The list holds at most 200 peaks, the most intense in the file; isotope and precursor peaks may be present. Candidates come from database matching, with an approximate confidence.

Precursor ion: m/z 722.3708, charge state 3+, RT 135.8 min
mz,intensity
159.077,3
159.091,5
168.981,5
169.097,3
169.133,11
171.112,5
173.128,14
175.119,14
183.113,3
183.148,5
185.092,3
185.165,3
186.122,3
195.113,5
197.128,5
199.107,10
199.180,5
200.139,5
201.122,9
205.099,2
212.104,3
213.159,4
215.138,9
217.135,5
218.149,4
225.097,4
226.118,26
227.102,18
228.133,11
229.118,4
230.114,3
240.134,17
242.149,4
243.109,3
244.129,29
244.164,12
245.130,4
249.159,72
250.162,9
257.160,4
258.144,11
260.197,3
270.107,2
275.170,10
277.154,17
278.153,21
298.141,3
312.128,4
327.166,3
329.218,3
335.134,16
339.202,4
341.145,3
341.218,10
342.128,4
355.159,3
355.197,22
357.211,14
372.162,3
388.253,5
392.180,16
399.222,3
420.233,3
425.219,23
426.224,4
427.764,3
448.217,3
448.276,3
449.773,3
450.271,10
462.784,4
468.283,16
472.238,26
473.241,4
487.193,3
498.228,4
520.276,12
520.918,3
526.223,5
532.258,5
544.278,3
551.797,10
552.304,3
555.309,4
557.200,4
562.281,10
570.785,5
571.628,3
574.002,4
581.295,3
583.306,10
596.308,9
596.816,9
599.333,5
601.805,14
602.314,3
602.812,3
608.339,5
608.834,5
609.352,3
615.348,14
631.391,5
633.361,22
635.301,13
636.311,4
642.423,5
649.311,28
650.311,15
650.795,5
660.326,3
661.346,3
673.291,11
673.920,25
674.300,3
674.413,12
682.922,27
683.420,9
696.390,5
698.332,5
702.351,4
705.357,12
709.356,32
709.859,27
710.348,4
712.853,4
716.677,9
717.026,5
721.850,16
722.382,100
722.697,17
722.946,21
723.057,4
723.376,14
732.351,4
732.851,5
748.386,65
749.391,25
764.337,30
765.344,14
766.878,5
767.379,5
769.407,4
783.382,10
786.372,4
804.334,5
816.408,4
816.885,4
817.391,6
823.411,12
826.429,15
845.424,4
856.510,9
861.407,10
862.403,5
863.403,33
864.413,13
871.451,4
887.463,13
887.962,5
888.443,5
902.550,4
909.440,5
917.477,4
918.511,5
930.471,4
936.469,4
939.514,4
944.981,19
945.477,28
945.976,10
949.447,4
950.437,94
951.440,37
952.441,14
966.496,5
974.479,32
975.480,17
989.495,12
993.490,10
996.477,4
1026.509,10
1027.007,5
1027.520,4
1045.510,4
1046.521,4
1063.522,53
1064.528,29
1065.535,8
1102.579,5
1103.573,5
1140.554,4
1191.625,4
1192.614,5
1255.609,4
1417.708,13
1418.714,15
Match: LYDKIDPEKLSVDSHFMK - 0.99
Modifications: none | Chemical formula: C98H153N23O30S | Monoisotopic mass: 2164.0874 Da | Precursor mass error: +1.4 ppm | Cleavages seen: 16 of 17 | Neutral mass: 2164.091 Da
Ion assignments: y2 +MK at 278.15, y3 +F at 425.22, y4 +H at 562.28, y5 +S at 649.31, y6 +D at 764.34, y7 +V at 863.40, y8 +S at 950.44, y9 +L at 1063.52, y9^2+ at 532.26, y10 +K at 1191.63, y10^2+ at 596.31, y12 +PE at 1417.71, y12^2+ at 709.36, y13^2+ +D at 766.88, y14^2+ +I at 823.41, y15^2+ +K at 887.46, y16^2+ +D at 944.98, y17^2+ +Y at 1026.51, b2 +LY at 277.15, b3 +D at 392.18, b4 +K at 520.28, b5 +I at 633.36, b6 +D at 748.39, b7 +P at 845.42, b8 +E at 974.48, b9 +K at 1102.58, b9^2+ at 551.80, b10^2+ +L at 608.34, y9-H2O at 1045.51, y16-NH3^2+ at 936.47, b5-H2O at 615.35, b10-H2O^2+ at 599.33, a2 at 249.16, internal-LS-CO at 173.13, internal-LS-H2O at 183.11, internal-PE-CO at 199.11, internal-LS at 201.12, internal-SH at 225.10, internal-PE at 227.10, internal-ID at 229.12, internal-EK-H2O at 240.13, internal-DK at 244.13, internal-EK at 258.14, internal-KLS at 329.22, internal-DPE at 342.13, internal-PEK at 355.20, internal-DKI at 357.21, internal-PEKL at 468.28, internal-DKID at 472.24, internal-DSHF at 487.19, internal-PEKLS at 555.31, internal-DK M+1 at 245.13, a2 M+1 at 250.16, y3 M+1 at 426.22, internal-DKID M+1 at 473.24, y5 M+1 at 650.31, y12^2+ M+1 at 709.86, b6 M+1 at 749.39, y6 M+1 at 765.34, y13^2+ M+1 at 767.38, y7 M+1 at 864.41, y15^2+ M+1 at 887.96, y16^2+ M+1 at 945.48, y16^2+ M+2 at 945.98, y8 M+1 at 951.44, y8 M+2 at 952.44, b8 M+1 at 975.48, y17^2+ M+1 at 1027.01, y9-H2O M+1 at 1046.52, y9 M+1 at 1064.53, y9 M+2 at 1065.54, b9 M+1 at 1103.57, y12 M+1 at 1418.71

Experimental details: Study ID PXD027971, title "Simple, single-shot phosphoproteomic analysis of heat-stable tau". Organisms in this study: Macaca mulatta and Rattus norvegicus. Conditions of this sample: material: dorsolateral prefrontal cortex; time: 25.3 years of age; age group: aged; extract: heat-stable fraction, total lysate (unenriched). Enzymatic digestion was performed using trypsin. Mass spectrometer used: Q Exactive.